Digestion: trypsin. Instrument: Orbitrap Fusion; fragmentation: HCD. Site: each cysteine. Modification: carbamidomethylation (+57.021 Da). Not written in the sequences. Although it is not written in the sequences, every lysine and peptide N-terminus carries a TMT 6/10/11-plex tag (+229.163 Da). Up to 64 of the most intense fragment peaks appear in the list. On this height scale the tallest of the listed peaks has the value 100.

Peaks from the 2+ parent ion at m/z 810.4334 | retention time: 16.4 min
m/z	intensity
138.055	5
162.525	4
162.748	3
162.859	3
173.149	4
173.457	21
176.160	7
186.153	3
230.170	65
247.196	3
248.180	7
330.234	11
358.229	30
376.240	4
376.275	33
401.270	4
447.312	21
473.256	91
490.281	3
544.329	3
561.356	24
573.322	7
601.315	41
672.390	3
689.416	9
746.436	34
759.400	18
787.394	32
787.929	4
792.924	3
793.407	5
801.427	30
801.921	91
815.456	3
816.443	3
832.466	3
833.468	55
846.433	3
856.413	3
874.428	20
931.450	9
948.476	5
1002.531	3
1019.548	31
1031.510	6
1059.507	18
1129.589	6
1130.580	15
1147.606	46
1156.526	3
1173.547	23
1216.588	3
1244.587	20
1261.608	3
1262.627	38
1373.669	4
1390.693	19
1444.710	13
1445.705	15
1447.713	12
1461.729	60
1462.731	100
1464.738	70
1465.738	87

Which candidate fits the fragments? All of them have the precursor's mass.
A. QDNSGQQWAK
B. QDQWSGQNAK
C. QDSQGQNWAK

It's B: QDQWSGQNAK.

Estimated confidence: almost certain
Fragment assignments: 376.28 is y1, 447.31 is y2, 561.36 is y3, 689.42 is y4, 746.44 is y5, 833.47 is y6, 1019.55 is y7, 1147.61 is y8, 1262.63 is y9, 358.23 is b1, 473.26 is b2, 601.32 is b3, 787.39 is b4, 874.43 is b5, 931.45 is b6, 1059.51 is b7, 1173.55 is b8, 1244.59 is b9, 544.33 is y3-NH3, 672.39 is y4-NH3, 815.46 is y6-H2O, 816.44 is y6-NH3, 1129.59 is y8-H2O, 1130.58 is y8-NH3, 856.41 is b5-H2O, 1156.53 is b8-NH3, 330.23 is a1, 573.32 is a3, 759.40 is a4, 846.43 is a5, 1031.51 is a7, 1216.59 is a9, 801.43 is prec-H2O++, 801.92 is prec-NH3++, 230.17 is whole tag